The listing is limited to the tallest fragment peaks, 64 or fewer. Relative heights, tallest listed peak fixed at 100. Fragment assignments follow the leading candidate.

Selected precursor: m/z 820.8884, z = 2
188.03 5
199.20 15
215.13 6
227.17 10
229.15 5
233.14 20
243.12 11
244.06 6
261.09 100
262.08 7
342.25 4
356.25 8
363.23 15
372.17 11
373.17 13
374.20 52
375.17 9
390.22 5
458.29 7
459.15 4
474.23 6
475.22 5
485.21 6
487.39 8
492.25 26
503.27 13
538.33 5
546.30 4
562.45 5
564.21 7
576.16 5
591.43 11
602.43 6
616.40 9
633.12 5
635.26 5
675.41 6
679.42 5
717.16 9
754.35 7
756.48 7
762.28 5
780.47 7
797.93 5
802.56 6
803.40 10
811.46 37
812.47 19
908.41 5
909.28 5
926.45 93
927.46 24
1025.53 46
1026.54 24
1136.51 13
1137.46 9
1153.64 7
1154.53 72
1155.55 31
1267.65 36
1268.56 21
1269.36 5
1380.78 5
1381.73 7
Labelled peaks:
| m/z | ion |
|---|---|
| 363.23 | y3 |
| 492.25 | y4 |
| 591.43 | y5 |
| 754.35 | y6 |
| 811.46 | y7 |
| 926.45 | y8 |
| 1025.53 | y9 |
| 1154.53 | y10 |
| 1267.65 | y11 |
| 1380.78 | y12 |
| 261.09 | b2 |
| 374.20 | b3 |
| 487.39 | b4 |
| 616.40 | b5 |
| 474.23 | y4-H2O |
| 908.41 | y8-H2O |
| 1136.51 | y10-H2O |
| 243.12 | b2-H2O |
| 356.25 | b3-H2O |
| 233.14 | a2 |
| 375.17 | b3+i |
| 927.46 | y8+i |
| 1026.54 | y9+i |
| 1137.46 | y10-H2O+i |
| 1155.55 | y10+i |
| 1268.56 | y11+i |
Candidates:
1. MEIIEVN(+0.98)GYVESEK (98%)
Modifications: deamidation on N7
Chemical formula: C71H113N15O27S
Monoisotopic mass: 1639.7651 Da
Share of listed intensity explained: 72%
Cleavages seen: 10 of 13
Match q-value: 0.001
Measured neutral mass: 1639.762 Da
Order not fixed by the main ion series: M1-E2, S12-K14

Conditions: Proteolysis: trypsin. Instrument and fragmentation method: Orbitrap Fusion Lumos, HCD. Fragment tolerance: 0.5 m/z.